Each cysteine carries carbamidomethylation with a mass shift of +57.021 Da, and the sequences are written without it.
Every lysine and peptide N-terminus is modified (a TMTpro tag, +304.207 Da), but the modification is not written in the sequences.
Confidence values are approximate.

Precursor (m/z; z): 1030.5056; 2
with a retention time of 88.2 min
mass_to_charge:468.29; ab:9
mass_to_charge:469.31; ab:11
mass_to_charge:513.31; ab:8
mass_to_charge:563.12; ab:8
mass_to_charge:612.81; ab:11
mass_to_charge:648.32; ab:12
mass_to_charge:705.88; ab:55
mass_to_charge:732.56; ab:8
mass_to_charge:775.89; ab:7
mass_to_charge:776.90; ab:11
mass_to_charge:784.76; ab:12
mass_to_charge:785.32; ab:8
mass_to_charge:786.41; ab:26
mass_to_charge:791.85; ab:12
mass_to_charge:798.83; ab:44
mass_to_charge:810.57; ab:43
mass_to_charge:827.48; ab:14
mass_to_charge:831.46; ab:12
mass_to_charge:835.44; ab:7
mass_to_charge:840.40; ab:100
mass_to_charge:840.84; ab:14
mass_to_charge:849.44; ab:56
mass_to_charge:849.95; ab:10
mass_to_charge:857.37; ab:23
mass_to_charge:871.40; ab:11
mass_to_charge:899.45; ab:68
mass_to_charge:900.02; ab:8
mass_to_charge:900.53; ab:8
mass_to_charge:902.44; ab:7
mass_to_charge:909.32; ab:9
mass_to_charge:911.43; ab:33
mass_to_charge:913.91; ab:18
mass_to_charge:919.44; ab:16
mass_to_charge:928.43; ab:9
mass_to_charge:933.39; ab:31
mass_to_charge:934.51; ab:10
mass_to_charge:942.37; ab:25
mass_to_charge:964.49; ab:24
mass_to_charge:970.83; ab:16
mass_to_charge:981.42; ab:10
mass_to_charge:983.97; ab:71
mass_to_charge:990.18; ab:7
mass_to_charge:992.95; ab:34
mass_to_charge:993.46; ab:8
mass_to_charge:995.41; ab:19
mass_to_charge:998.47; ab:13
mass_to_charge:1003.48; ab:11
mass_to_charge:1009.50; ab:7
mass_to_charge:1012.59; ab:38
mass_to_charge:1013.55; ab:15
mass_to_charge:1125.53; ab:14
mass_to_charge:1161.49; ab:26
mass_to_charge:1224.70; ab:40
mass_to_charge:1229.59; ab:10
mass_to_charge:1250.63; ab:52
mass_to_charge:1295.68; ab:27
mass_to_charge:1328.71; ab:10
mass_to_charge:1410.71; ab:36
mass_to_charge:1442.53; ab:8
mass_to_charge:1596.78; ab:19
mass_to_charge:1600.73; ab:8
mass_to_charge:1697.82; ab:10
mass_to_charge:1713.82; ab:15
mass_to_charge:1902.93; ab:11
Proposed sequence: AHGTDLPEVADWTWTG 0.99
Mods: only the fixed ones; Elemental formula: C87[13C]7H135N21[15N]2O29; Precursor error: -0.2 ppm; Bonds covered: 10 of 15; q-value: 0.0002; Organism: Streptomyces formicae
Fragment matches:
mass_to_charge:468.29; ab:9; assignment:unassigned
mass_to_charge:469.31; ab:11; assignment:unassigned
mass_to_charge:513.31; ab:8; assignment:b2
mass_to_charge:563.12; ab:8; assignment:unassigned
mass_to_charge:612.81; ab:11; assignment:b9^2+
mass_to_charge:648.32; ab:12; assignment:b10^2+
mass_to_charge:705.88; ab:55; assignment:b11^2+
mass_to_charge:732.56; ab:8; assignment:unassigned
mass_to_charge:775.89; ab:7; assignment:unassigned
mass_to_charge:776.90; ab:11; assignment:unassigned
mass_to_charge:784.76; ab:12; assignment:unassigned
mass_to_charge:785.32; ab:8; assignment:unassigned
mass_to_charge:786.41; ab:26; assignment:b5
mass_to_charge:791.85; ab:12; assignment:unassigned
mass_to_charge:798.83; ab:44; assignment:b12^2+
mass_to_charge:810.57; ab:43; assignment:unassigned
mass_to_charge:827.48; ab:14; assignment:unassigned
mass_to_charge:831.46; ab:12; assignment:unassigned
mass_to_charge:835.44; ab:7; assignment:unassigned
mass_to_charge:840.40; ab:100; assignment:unassigned
mass_to_charge:840.84; ab:14; assignment:unassigned
mass_to_charge:849.44; ab:56; assignment:b13^2+
mass_to_charge:849.95; ab:10; assignment:unassigned
mass_to_charge:857.37; ab:23; assignment:unassigned
mass_to_charge:871.40; ab:11; assignment:a6
mass_to_charge:899.45; ab:68; assignment:b6
mass_to_charge:900.02; ab:8; assignment:unassigned
mass_to_charge:900.53; ab:8; assignment:unassigned
mass_to_charge:902.44; ab:7; assignment:unassigned
mass_to_charge:909.32; ab:9; assignment:unassigned
mass_to_charge:911.43; ab:33; assignment:unassigned
mass_to_charge:913.91; ab:18; assignment:unassigned
mass_to_charge:919.44; ab:16; assignment:unassigned
mass_to_charge:928.43; ab:9; assignment:unassigned
mass_to_charge:933.39; ab:31; assignment:unassigned
mass_to_charge:934.51; ab:10; assignment:unassigned
mass_to_charge:942.37; ab:25; assignment:unassigned
mass_to_charge:964.49; ab:24; assignment:unassigned
mass_to_charge:970.83; ab:16; assignment:unassigned
mass_to_charge:981.42; ab:10; assignment:unassigned
mass_to_charge:983.97; ab:71; assignment:unassigned
mass_to_charge:990.18; ab:7; assignment:unassigned
mass_to_charge:992.95; ab:34; assignment:b15^2+
mass_to_charge:993.46; ab:8; assignment:unassigned
mass_to_charge:995.41; ab:19; assignment:unassigned
mass_to_charge:998.47; ab:13; assignment:unassigned
mass_to_charge:1003.48; ab:11; assignment:unassigned
mass_to_charge:1009.50; ab:7; assignment:unassigned
mass_to_charge:1012.59; ab:38; assignment:unassigned
mass_to_charge:1013.55; ab:15; assignment:unassigned
mass_to_charge:1125.53; ab:14; assignment:b8
mass_to_charge:1161.49; ab:26; assignment:y10
mass_to_charge:1224.70; ab:40; assignment:b9
mass_to_charge:1229.59; ab:10; assignment:unassigned
mass_to_charge:1250.63; ab:52; assignment:unassigned
mass_to_charge:1295.68; ab:27; assignment:b10
mass_to_charge:1328.71; ab:10; assignment:unassigned
mass_to_charge:1410.71; ab:36; assignment:b11
mass_to_charge:1442.53; ab:8; assignment:unassigned
mass_to_charge:1596.78; ab:19; assignment:b12
mass_to_charge:1600.73; ab:8; assignment:unassigned
mass_to_charge:1697.82; ab:10; assignment:b13
mass_to_charge:1713.82; ab:15; assignment:unassigned
mass_to_charge:1902.93; ab:11; assignment:unassigned

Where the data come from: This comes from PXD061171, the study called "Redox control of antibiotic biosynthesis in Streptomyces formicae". Organism(s): Streptomyces formicae. The sample: material: whole-cell biomass; medium: SFM agar; time: 5 days growth. Enzyme used for proteolysis: trypsin. The instrument was Orbitrap Eclipse, and the fragmentation method was CID. Fragment m/z values are accurate only to about 0.5.